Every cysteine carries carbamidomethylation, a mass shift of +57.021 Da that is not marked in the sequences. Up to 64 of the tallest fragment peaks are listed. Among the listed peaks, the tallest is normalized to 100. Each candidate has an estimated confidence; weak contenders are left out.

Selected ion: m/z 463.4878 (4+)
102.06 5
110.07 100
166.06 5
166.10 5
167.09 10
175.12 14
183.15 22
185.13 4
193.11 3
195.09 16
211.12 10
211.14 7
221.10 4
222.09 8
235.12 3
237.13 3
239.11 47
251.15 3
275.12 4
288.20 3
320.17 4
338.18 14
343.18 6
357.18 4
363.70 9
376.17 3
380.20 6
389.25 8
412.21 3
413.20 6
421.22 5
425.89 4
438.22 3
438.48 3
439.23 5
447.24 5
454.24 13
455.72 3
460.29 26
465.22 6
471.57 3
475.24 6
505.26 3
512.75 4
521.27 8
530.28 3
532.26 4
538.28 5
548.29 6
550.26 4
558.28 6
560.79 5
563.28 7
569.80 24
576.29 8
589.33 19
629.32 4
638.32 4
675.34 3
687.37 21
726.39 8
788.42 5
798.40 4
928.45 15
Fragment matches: 110.07 imm. H; 239.11 b2; 460.29 y4; 569.80 y10(2+); 183.15 internal PL-28; 589.33 y5; 928.45 y8; 175.12 y1; 338.18 b3; 211.12 a2; 363.70 y6(2+); 521.27 y9(2+); 389.25 y3; 726.39 y6; 576.29 b5; 211.14 internal PL; 563.28 b10(2+); 380.20 y10(3+); 558.28 b5-18; 413.20 internal PLSD; 548.29 a5; 475.24 internal HVTH; 560.79 y10-18(2+); 439.23 b4; 538.28 y14(3+); 102.06 imm. E; 425.89 y11(3+); 357.18 b6(2+); 629.32 y11-18(2+); 275.12 internal HH; 550.26 internal PLSDH; 512.75 y9-17(2+); 320.17 b3-18; 221.10 b2-18; 798.40 y14-17(2+); 638.32 y11(2+); 237.13 internal HV; 376.17 internal THH; 455.72 y8-18(2+); 438.48 y15(4+) M+1; 438.22 y15(4+); 288.20 y2; 412.21 y7-18(2+); 471.57 y12(3+); 235.12 internal HP; 505.26 y13(3+)
Top hit: THVTHHPLSDHEATLR (prob. 50%); or THVTHHPISDHEATLR (prob. 50%)
Precursor neutral mass: 1849.922 Da

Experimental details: Organism(s): Homo sapiens. Sample details: material: formalin-fixed paraffin-embedded tumor tissue; clinical group: diffuse large B-cell lymphoma; mixed: patient tumor and super-SILAC cell line standard; extract: tryptic peptides, strong anion exchange fractionation. The peptides come from proteins digested with trypsin. Precursor fragmentation: HCD.